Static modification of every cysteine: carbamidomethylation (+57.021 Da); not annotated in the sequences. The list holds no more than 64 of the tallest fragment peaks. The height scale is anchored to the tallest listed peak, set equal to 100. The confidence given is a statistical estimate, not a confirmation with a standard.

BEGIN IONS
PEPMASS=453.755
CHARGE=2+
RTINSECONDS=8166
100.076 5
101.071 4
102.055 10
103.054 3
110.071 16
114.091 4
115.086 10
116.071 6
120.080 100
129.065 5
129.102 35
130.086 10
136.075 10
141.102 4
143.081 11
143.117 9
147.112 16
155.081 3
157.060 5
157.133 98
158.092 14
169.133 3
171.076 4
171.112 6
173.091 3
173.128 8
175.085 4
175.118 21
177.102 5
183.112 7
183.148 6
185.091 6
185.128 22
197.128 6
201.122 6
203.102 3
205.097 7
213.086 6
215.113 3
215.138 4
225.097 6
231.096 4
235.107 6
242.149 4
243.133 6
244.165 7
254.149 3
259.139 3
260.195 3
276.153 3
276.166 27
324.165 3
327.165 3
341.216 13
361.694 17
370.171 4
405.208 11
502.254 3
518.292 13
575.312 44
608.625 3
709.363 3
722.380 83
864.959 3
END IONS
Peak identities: 175.118 is y1 +R, 276.166 is y2 +T, 405.208 is y3 +E, 518.292 is y4 +L, 575.312 is y5 +G, 722.380 is y6 +F, 361.694 is y6++, 185.128 is b2 +AI, 158.092 is y1-NH3, 259.139 is y2-NH3, 157.133 is a2, 143.117 is int(GL-CO), 171.112 is int(GL), 177.102 is int(FG-CO), 203.102 is int(ET-CO), 205.097 is int(FG), 213.086 is int(ET-H2O), 215.138 is int(LE-CO), 231.096 is int(ET), 243.133 is int(LE), 102.055 is E immonium, 120.080 is F immonium
Possible identities:
- AIFGLETR: 99%
Modifications: none
Chemical formula: C41H67N11O12
Matched intensity: 65%
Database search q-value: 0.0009
From protein: Vitellogenin domain-containing protein (Bm14109, A0A4E9FEZ1)
Position in protein: 2085-2092
Observed mass: 905.495 Da

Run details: The sample under study is from Brugia malayi. The digest was prepared with trypsin. Note that the instrument was Q Exactive.